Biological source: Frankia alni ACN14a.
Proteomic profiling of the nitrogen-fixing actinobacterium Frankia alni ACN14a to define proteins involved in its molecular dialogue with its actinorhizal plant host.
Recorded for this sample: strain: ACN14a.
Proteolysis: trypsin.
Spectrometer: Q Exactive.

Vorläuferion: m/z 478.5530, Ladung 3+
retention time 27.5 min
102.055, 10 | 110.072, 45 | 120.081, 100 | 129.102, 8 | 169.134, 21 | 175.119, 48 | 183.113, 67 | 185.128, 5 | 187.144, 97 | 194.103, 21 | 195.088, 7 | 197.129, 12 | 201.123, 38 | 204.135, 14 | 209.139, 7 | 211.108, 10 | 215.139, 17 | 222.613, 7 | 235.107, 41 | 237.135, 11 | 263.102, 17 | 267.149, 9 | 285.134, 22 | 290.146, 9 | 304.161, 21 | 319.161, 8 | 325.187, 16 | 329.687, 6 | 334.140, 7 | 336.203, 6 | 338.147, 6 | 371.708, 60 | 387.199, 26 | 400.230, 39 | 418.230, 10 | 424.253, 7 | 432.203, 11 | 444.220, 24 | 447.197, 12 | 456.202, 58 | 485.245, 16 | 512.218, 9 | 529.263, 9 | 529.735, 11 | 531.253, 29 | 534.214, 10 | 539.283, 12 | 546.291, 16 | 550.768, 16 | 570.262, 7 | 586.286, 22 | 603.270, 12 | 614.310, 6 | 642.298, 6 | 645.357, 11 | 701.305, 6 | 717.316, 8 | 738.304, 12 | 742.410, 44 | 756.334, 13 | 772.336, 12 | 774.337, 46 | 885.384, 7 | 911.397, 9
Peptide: EVFFHGGESGPDR 0.99
Molecular formula: C63H88N18O21
Theoretical neutral mass: 1432.6371 Da
Bond coverage: 10 of 12
From protein: Glycosyl hydrolase (glgX, Q0RDG1)
Observed mass: 1432.637 Da
Residues whose order the peaks leave open: E1-V2, G7-E8
Labelled peaks: a1 at 102.06, imm H at 110.07, imm F at 120.08, y1 at 175.12, y3++ at 194.10, int HG at 195.09, a2 at 201.12, b2-H2O at 211.11, y4++ at 222.61, int FH at 285.13, y2 at 290.15, y3 at 387.20, int FFH at 432.20, y4 at 444.22, y9-H2O++ at 447.20, y9++ at 456.20, y10++ at 529.74, y5 at 531.25, y11++ at 603.27, b5-H2O at 642.30, y7 at 717.32, y8 at 774.34, b8-H2O at 885.38, y9 at 911.40